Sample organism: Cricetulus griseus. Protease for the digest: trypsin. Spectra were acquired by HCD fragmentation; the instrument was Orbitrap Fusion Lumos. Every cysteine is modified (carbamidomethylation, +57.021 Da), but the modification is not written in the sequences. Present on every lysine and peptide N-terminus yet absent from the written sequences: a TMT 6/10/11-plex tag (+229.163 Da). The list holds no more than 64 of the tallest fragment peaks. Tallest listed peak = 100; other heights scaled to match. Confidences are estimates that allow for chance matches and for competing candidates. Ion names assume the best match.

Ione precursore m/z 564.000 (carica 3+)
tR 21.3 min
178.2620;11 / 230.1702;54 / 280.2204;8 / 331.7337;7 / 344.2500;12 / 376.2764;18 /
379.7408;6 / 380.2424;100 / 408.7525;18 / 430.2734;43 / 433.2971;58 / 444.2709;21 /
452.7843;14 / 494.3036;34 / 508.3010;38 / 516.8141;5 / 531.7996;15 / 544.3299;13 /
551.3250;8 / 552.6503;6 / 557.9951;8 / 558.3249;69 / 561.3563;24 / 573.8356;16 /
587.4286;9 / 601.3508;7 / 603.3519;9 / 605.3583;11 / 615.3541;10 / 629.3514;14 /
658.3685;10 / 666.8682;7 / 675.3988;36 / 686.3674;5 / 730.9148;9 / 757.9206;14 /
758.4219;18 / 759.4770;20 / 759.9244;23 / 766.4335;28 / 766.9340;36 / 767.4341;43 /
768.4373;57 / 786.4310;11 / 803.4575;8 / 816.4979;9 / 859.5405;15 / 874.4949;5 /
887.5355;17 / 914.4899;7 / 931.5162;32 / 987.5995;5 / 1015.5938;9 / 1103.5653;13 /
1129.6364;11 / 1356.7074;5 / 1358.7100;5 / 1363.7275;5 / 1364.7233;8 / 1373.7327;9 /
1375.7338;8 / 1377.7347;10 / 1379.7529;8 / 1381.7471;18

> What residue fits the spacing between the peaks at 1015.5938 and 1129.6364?
Here the gap is 114.0426, a match for asparagine (N) with its residue mass of 114.0429.

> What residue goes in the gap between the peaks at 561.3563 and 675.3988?
The separation is 114.0425, consistent with asparagine (N) at residue mass 114.0429.

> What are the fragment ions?
376.2764 [y1 +K], 433.2971 [y2 +G], 561.3563 [y3 +Q], 675.3988 [y4 +N], 803.4575 [y5 +Q], 874.4949 [y6 +A], 931.5162 [y7 +G], 1103.5653 [y9 +GD], 587.4286 [b1 +K], 759.4770 [b3 +GD], 380.2424 [b3^2+], 816.4979 [b4 +G], 408.7525 [b4^2+], 887.5355 [b5 +A], 444.2709 [b5^2+], 1015.5938 [b6 +Q], 508.3010 [b6^2+], 1129.6364 [b7 +N], 629.3514 [b8^2+ +Q], 544.3299 [y3-17], 658.3685 [y4-17], 786.4310 [y5-17], 914.4899 [y7-17], 859.5405 [a5], 987.5995 [a6], 557.9951 [precursor-18^3+], 558.3249 [precursor-17^3+], 230.1702 [cleaved tag]

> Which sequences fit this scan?
KGDGAQNQGK
Certainty: near certain

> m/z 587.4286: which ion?
Assignment for m/z 587.4286: b1, i.e. the first residue (K), charge 1+.